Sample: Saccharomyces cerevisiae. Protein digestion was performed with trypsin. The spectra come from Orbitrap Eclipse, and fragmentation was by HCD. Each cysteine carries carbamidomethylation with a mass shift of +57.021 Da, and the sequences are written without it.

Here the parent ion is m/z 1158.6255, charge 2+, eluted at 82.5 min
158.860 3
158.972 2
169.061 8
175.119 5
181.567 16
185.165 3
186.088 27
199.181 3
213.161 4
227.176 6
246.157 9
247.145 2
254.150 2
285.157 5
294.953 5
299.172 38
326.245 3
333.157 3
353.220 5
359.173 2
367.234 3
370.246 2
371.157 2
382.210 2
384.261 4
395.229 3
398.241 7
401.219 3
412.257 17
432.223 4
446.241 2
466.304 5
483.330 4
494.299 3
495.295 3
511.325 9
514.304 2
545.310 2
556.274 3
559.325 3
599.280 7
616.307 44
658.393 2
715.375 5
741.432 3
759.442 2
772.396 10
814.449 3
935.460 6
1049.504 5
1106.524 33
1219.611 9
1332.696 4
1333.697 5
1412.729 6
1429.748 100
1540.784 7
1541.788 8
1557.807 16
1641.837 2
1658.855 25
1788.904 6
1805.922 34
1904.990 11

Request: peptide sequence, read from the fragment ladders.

Charge 2+ and m/z 1158.6255 put the neutral mass of the precursor at 2315.236 Da.

y series, read from the C-terminus, starting from water plus a proton (19.018):
y1 175.119: +156.101 = R
y2 246.157: +71.038 = A
y ion 432.223: +186.066 = a gap (could be W, or A + D, or E + G, in either order)
y ion 616.307: +184.084 = a gap (could be P + S, in either order)
y ion 715.375: +99.068 = V
y ion 772.396: +57.021 = G
y ion 935.460: +163.064 = Y
y ion 1049.504: +114.044 = N
y ion 1106.524: +57.020 = G
y ion 1219.611: +113.087 = L/I
y ion 1332.696: +113.085 = L/I
y ion 1429.748: +97.052 = P
y ion 1557.807: +128.059 = Q
y ion 1658.855: +101.048 = T
y ion 1805.922: +147.067 = F
y ion 1904.990: +99.068 = V
Beyond the last y ion, up to the whole peptide (MH+): 411.25 = an open gap

b series, reading in from the N-terminus, initial value a proton (1.007):
b2 186.088: +185.081 = a gap (could be A + N, or G + Q, in either order)
b3 299.172: +113.084 = L/I
b4 412.257: +113.085 = L/I
b5 511.325: +99.068 = V
b6 658.393: +147.068 = F
b7 759.442: +101.049 = T

The steps fix [gap 185.081]LLVFTQPLLGNYGV[gap 184.084][gap 186.066]AR, where a mass stands for residues that they leave open. I and L are not distinguished.

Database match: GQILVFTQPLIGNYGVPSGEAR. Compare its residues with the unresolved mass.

185.081: GQ, 185.080 by calculation
184.084: PS, 184.085 by calculation
186.066: GE, 186.064 by calculation
Whole peptide: calculated 2315.227 Da, measured 2315.236.

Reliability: 99%
Ions assigned:
175.119	y1
246.157	y2
432.223	y4
616.307	y6
715.375	y7
772.396	y8
935.460	y9
1049.504	y10
1106.524	y11
1219.611	y12
1332.696	y13
1429.748	y14
1557.807	y15
1658.855	y16
1805.922	y17
1904.990	y18
186.088	b2
299.172	b3
412.257	b4
511.325	b5
658.393	b6
759.442	b7
599.280	y6-NH3
1412.729	y14-NH3
1540.784	y15-NH3
1641.837	y16-NH3
1788.904	y17-NH3
169.061	b2-NH3
395.229	b4-NH3
494.299	b5-NH3
741.432	b7-H2O
384.261	a4
483.330	a5
185.165	internal-LV-CO
199.181	internal-IL-CO
213.161	internal-LV
227.176	internal-IL
247.145	internal-VF
254.150	internal-GVP
285.157	internal-IGN
326.245	internal-ILV
371.157	internal-PSGE
398.241	internal-LIGN
495.295	internal-PLIGN
1333.697	y13 isotope
1541.788	y15-NH3 isotope